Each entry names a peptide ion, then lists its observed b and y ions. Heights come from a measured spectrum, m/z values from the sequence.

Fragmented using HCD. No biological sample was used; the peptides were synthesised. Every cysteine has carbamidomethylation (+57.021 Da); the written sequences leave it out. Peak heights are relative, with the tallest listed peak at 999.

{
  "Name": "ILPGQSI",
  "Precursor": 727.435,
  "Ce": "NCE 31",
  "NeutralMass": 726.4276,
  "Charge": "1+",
  "peak_list": [[132.102, 20, "y1"], [219.134, 10, "y2"], [227.175, 30, "b2"], [347.193, 50, "y3"], [404.214, 30, "y4"], [501.267, 999, "y5"], [614.351, 50, "y6"]]
}

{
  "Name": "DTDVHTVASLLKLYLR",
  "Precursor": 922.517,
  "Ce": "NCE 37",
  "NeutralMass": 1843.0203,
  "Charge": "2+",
  "peak_list": [[175.119, 539, "y1"], [217.082, 220, "b2"], [288.203, 130, "y2"], [332.109, 749, "b3"], [431.177, 80, "b4"], [451.266, 180, "y3"], [564.350, 110, "y4"], [568.236, 410, "b5"], [638.903, 70, "y11^2"], [669.284, 380, "b6"], [692.445, 230, "y5"], [707.432, 370, "y12^2"], [768.352, 100, "b7"], [805.529, 230, "y6"], [839.389, 80, "b8"], [918.614, 220, "y7"], [1005.646, 470, "y8"], [1076.683, 989, "y9"], [1175.751, 789, "y10"], [1276.799, 999, "y11"], [1413.858, 240, "y12"]]
}

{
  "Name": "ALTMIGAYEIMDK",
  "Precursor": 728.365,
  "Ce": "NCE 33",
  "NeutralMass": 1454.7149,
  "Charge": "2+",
  "peak_list": [[147.113, 60, "y1"], [185.128, 310, "b2"], [262.140, 140, "y2"], [286.176, 519, "b3"], [393.180, 280, "y3"], [417.217, 150, "b4"], [506.264, 280, "y4"], [520.260, 20, "y9^2"], [530.301, 20, "b5"], [635.307, 120, "y5"], [636.304, 30, "y11^2"], [798.370, 170, "y6"], [869.407, 140, "y7"], [926.429, 999, "y8"], [1039.513, 470, "y9"], [1170.553, 170, "y10"], [1271.601, 140, "y11"]]
}

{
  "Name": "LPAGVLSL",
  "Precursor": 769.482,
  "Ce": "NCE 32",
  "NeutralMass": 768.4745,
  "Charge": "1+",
  "peak_list": [[211.144, 130, "b2"], [219.134, 60, "y2"], [282.181, 90, "b3"], [332.218, 50, "y3"], [339.203, 350, "b4"], [438.271, 999, "b5"], [551.355, 300, "b6"], [638.387, 80, "b7"], [656.398, 260, "y7"]]
}

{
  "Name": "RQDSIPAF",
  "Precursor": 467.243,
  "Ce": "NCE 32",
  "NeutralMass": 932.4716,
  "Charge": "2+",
  "peak_list": [[166.086, 390, "y1"], [237.123, 90, "y2"], [334.176, 310, "y3"], [400.194, 120, "b3"], [487.226, 460, "b4"], [600.310, 999, "b5"], [697.363, 40, "b6"], [768.400, 260, "b7"]]
}

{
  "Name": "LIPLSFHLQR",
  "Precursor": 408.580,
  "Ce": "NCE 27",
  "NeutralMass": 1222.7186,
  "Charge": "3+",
  "peak_list": [[175.119, 70, "y1"], [227.175, 190, "b2"], [277.164, 120, "y4^2"], [303.178, 100, "y2"], [350.698, 70, "y5^2"], [394.214, 370, "y6^2"], [416.262, 190, "y3"], [450.756, 370, "y7^2"], [499.283, 999, "y8^2"], [553.320, 230, "y4"], [700.389, 160, "y5"], [787.421, 769, "y6"], [900.505, 200, "y7"]]
}

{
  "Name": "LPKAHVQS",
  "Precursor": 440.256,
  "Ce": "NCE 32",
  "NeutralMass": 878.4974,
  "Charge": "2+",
  "peak_list": [[106.050, 110, "y1"], [211.144, 210, "b2"], [234.108, 260, "y2"], [383.714, 999, "y7^2"], [387.735, 110, "b7^2"], [470.236, 220, "y4"], [541.273, 200, "y5"], [547.335, 150, "b5"], [646.404, 210, "b6"], [669.368, 559, "y6"], [766.421, 809, "y7"]]
}

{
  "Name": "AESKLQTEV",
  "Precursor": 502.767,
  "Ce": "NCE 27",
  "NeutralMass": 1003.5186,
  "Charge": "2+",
  "peak_list": [[118.086, 390, "y1"], [201.087, 849, "b2"], [247.129, 80, "y2"], [288.119, 50, "b3"], [329.182, 20, "b6^2"], [348.177, 130, "y3"], [379.706, 100, "b7^2"], [416.214, 40, "b4"], [444.227, 130, "b8^2"], [467.248, 20, "y8^2"], [476.235, 70, "y4"], [529.298, 100, "b5"], [589.319, 30, "y5"], [657.357, 310, "b6"], [717.414, 70, "y6"], [758.404, 300, "b7"], [804.446, 999, "y7"], [887.447, 370, "b8"], [933.489, 60, "y8"]]
}

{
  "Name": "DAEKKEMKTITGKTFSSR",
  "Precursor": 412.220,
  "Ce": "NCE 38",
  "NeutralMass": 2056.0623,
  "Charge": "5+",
  "peak_list": [[175.119, 639, "y1"], [187.071, 160, "b2"], [262.151, 210, "y2"], [349.183, 819, "y3"], [363.201, 110, "y6^2"], [391.711, 120, "y7^2"], [392.209, 40, "b10^3"], [442.235, 230, "y8^2"], [496.251, 729, "y4"], [498.777, 40, "y9^2"], [549.301, 40, "y10^2"], [597.299, 999, "y5"], [599.313, 60, "b16^3"], [628.324, 80, "b17^3"], [725.394, 70, "y6"], [782.416, 150, "y7"], [883.463, 150, "y8"]]
}

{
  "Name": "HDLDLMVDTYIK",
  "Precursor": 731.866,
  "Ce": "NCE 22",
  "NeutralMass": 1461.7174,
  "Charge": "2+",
  "peak_list": [[253.093, 999, "b2"], [481.204, 333, "b4"], [524.308, 666, "y4"], [939.424, 333, "b8"], [1210.639, 666, "y10"], [1325.666, 666, "y11"]]
}

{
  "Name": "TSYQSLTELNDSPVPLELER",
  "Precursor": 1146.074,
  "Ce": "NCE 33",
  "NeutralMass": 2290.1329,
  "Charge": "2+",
  "peak_list": [[175.119, 190, "y1"], [189.087, 50, "b2"], [304.162, 70, "y2"], [352.150, 40, "b3"], [417.246, 190, "y3"], [480.209, 80, "b4"], [546.288, 110, "y4"], [567.241, 60, "b5"], [659.372, 20, "y5"], [680.325, 50, "b6"], [756.425, 999, "y6"], [781.373, 20, "b7"], [952.546, 320, "y8"], [1023.499, 20, "b9"], [1039.578, 480, "y9"], [1154.605, 170, "y10"], [1268.648, 230, "y11"], [1381.732, 170, "y12"], [1510.775, 70, "y13"], [1611.822, 90, "y14"]]
}

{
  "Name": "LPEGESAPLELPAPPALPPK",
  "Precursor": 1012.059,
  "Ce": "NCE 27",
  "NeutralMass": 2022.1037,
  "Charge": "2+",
  "peak_list": [[147.113, 20, "y1"], [211.144, 50, "b2"], [244.166, 70, "y2"], [340.187, 60, "b3"], [341.218, 999, "y3"], [397.208, 20, "b4"], [454.302, 50, "y4"], [526.251, 140, "b5"], [613.283, 70, "b6"], [622.392, 30, "y6"], [670.403, 30, "y13^2"], [684.320, 370, "b7"], [705.921, 20, "y14^2"], [719.445, 320, "y7"], [781.373, 30, "b8"], [790.482, 20, "y8"], [887.535, 509, "y9"], [894.457, 50, "b9"], [955.517, 100, "y19^2"], [1000.619, 210, "y10"], [1023.499, 150, "b10"], [1129.662, 80, "y11"], [1136.583, 220, "b11"], [1242.746, 30, "y12"], [1304.673, 170, "b13"], [1339.798, 759, "y13"], [1401.726, 10, "b14"], [1410.836, 80, "y14"], [1497.868, 90, "y15"], [1569.816, 30, "b16"], [1626.910, 20, "y16"], [1682.900, 130, "b17"], [1683.932, 160, "y17"], [1812.974, 10, "y18"]]
}

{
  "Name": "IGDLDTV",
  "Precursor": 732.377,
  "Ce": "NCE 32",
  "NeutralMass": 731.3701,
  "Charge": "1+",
  "peak_list": [[118.086, 10, "y1"], [171.113, 50, "b2"], [219.134, 90, "y2"], [286.140, 999, "b3"], [334.161, 20, "y3"], [399.224, 70, "b4"], [514.251, 170, "b5"], [615.298, 60, "b6"]]
}

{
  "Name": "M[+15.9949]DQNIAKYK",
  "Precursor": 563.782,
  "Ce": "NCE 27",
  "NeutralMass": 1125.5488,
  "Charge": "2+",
  "peak_list": [[147.113, 742, "y1"], [263.070, 342, "b2"], [310.176, 999, "y2"], [391.128, 143, "b3"], [432.751, 342, "y7^2"], [438.271, 300, "y3"], [490.264, 128, "y8^2"], [505.171, 357, "b4"], [509.308, 557, "y4"], [618.255, 657, "b5"], [622.392, 143, "y5"], [689.292, 300, "b6"], [736.435, 442, "y6"], [817.387, 200, "b7"], [864.494, 414, "y7"], [979.521, 271, "y8"], [980.451, 200, "b8"]]
}